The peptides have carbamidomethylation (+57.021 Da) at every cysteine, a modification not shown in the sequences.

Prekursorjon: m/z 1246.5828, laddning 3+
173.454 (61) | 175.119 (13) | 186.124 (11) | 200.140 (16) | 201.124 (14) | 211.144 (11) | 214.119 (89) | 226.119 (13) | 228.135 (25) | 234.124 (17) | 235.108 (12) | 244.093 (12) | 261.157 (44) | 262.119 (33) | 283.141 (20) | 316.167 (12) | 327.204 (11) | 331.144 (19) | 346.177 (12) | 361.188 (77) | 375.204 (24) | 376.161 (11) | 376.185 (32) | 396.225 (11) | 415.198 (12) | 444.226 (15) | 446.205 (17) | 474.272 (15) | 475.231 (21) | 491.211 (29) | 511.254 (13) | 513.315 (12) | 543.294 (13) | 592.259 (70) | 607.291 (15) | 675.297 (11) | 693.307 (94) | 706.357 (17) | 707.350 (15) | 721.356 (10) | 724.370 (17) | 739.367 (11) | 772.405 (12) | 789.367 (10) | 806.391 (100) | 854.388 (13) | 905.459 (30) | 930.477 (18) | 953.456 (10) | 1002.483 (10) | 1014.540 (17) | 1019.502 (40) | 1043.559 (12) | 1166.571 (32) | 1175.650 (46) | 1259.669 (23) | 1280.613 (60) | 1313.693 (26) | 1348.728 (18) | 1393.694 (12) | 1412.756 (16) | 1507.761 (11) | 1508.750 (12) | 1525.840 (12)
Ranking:
* VNFLSYINSNQNNTETDFENINFNVLTTDDNK | high
Modified residues: none
Elemental formula: C161H241N43O60
Intensity explained: 62%
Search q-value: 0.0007
Organism: Fusobacterium nucleatum
Precursor neutral mass: 3736.727 Da
Ion assignments:
173.454 (61) [?] | 175.119 (13) [?] | 186.124 (11) [a2+] | 200.140 (16) [int IN-CO] | 201.124 (14) [int LS] | 211.144 (11) [?] | 214.119 (89) [b2+] | 226.119 (13) [?] | 228.135 (25) [int IN] | 234.124 (17) [int NF-CO] | 235.108 (12) [?] | 244.093 (12) [int EN] | 261.157 (44) [y2+] | 262.119 (33) [int NF] | 283.141 (20) [?] | 316.167 (12) [?] | 327.204 (11) [int NVL] | 331.144 (19) [?] | 346.177 (12) [?] | 361.188 (77) [b3+] | 375.204 (24) [int NFL] | 376.161 (11) [int NFN] | 376.185 (32) [y3+] | 396.225 (11) [?] | 415.198 (12) [?] | 444.226 (15) [y8-H2O++] | 446.205 (17) [?] | 474.272 (15) [b4+] | 475.231 (21) [int NFNV] | 491.211 (29) [y4+] | 511.254 (13) [int FLSY] | 513.315 (12) [?] | 543.294 (13) [b5-H2O+] | 592.259 (70) [y5+] | 607.291 (15) [?] | 675.297 (11) [y6-H2O+] | 693.307 (94) [y6+] | 706.357 (17) [b6-H2O+] | 707.350 (15) [?] | 721.356 (10) [?] | 724.370 (17) [b6+] | 739.367 (11) [?] | 772.405 (12) [?] | 789.367 (10) [y7-NH3+] | 806.391 (100) [y7+] | 854.388 (13) [?] | 905.459 (30) [y8+] | 930.477 (18) [?] | 953.456 (10) [?] | 1002.483 (10) [y9-NH3+] | 1014.540 (17) [?] | 1019.502 (40) [y9+] | 1043.559 (12) [?] | 1166.571 (32) [y10+] | 1175.650 (46) [?] | 1259.669 (23) [?] | 1280.613 (60) [?] | 1313.693 (26) [?] | 1348.728 (18) [?] | 1393.694 (12) [y12+] | 1412.756 (16) [?] | 1507.761 (11) [?] | 1508.750 (12) [?] | 1525.840 (12) [?]

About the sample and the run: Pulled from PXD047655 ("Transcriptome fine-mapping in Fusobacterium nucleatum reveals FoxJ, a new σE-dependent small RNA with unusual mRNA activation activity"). organism=Fusobacterium nucleatum subsp. nucleatum ATCC 23726. Conditions of this sample: strain: ATCC 23726; material: cells; genome: NZ_CP028109.1. Protein cleavage by trypsin. Spectra were acquired by HCD fragmentation; the instrument was Orbitrap Fusion.